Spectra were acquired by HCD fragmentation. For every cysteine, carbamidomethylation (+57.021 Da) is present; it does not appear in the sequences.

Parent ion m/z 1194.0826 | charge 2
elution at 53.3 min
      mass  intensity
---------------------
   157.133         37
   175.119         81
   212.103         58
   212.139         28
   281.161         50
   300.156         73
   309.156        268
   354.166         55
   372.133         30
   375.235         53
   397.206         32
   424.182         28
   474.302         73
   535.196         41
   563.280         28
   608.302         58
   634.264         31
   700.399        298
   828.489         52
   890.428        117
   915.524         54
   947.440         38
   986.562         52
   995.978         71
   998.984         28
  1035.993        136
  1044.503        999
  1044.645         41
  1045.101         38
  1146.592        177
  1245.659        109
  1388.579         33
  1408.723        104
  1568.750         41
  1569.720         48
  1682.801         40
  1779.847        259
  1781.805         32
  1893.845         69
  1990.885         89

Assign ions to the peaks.
ion	m/z
y1 +R	175.119
y3 +TV	375.235
y4 +V	474.302
y6 +PE	700.399
y7 +K	828.489
y8 +S	915.524
y9 +A	986.562
y10 +C	1146.592
y11 +V	1245.659
y12 +Y	1408.723
y13 +C	1568.750
y14 +N	1682.801
y15 +P	1779.847
y15++	890.428
y16++ +N	947.440
y17++ +P	995.978
y18++ +P	1044.503
b3 +ALD	300.156
b4 +P	397.206
b6 +PN	608.302
y18-NH3++	1035.993
a2	157.133
internal PN	212.103
internal PPN	309.156
internal PNC	372.133
internal DPPN	424.182
internal PNCY	535.196
internal PNCYV	634.264

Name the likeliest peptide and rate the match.
ALDPPNPNCYVCASKPEVTVR - confident

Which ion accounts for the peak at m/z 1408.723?
The ion y12 gives the peak at m/z 1408.723; it corresponds to the last 12 residues (YVCASKPEVTVR), charge 1+.

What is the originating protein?
SUMO-activating enzyme subunit 2 (UBA2, Q9UBT2), residues 433 to 453.